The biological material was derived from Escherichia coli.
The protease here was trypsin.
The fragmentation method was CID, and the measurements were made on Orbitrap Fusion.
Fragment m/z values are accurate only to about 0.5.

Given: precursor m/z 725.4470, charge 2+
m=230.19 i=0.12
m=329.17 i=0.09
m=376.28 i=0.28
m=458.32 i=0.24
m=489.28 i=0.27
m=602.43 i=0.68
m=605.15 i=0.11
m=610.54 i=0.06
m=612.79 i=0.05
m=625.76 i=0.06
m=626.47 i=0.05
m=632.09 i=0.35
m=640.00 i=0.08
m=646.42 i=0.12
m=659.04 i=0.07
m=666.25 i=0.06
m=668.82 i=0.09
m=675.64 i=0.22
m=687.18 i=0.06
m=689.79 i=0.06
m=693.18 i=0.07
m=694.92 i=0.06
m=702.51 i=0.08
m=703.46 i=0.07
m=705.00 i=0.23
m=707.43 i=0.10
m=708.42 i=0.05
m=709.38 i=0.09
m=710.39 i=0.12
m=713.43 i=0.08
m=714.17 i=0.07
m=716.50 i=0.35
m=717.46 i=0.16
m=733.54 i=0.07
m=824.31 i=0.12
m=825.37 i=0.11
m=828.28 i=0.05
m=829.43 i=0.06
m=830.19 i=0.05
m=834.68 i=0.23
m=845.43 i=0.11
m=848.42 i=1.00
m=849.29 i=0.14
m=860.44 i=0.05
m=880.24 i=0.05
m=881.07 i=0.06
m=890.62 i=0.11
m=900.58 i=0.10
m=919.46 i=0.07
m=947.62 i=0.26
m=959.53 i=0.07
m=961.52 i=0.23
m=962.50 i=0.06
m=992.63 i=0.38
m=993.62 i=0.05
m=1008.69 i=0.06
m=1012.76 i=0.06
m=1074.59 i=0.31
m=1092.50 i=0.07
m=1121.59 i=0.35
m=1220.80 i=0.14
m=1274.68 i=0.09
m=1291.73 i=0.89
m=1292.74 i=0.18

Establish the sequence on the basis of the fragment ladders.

The neutral mass is 1448.879 Da for the 2+ precursor at m/z 725.4470.

In the y series, reading runs from the C-terminus and begins at water plus a proton (19.018):
y1 376.28: +357.26 = K(+229.16)
y2 489.28: +113.00 = L/I
y3 602.43: +113.15 = L/I
y4 717.46: +115.03 = D
y5 845.43: +127.97 = Q
y6 992.63: +147.20 = F
y7 1121.59: +128.96 = E
From the final y ion to the full peptide (MH+): 328.30 = V with the terminal +229.16

b ions, from the N-terminus, starting at a proton (1.007):
b1 329.17: +328.16 = V with the terminal +229.16
b2 458.32: +129.15 = E
b4 733.54: +275.22 = maybe C(+57.02) + D, or F + Q, or M(+15.99) + Q; order not shown
b5 848.42: +114.88 = D
b6 961.52: +113.10 = L/I
b7 1074.59: +113.07 = L/I
Subtracting water and the last b ion from MH+: 357.29 = K(+229.16)

matched_peptide = (tmt)-VEFQDILK(tmt); calculated_mass = 1448.864 Da. These steps cannot tell L from I.

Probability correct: 99%
Peak annotations: 848.42 b5, 602.43 y3, 992.63 y6, 1121.59 y7, 716.50 prec-H2O 2+, 1074.59 b7, 376.28 y1, 489.28 y2, 458.32 b2, 961.52 b6, 717.46 y4, 849.29 b5 13C, 845.43 y5, 329.17 b1, 733.54 b4, 962.50 b6 13C, 993.62 y6 13C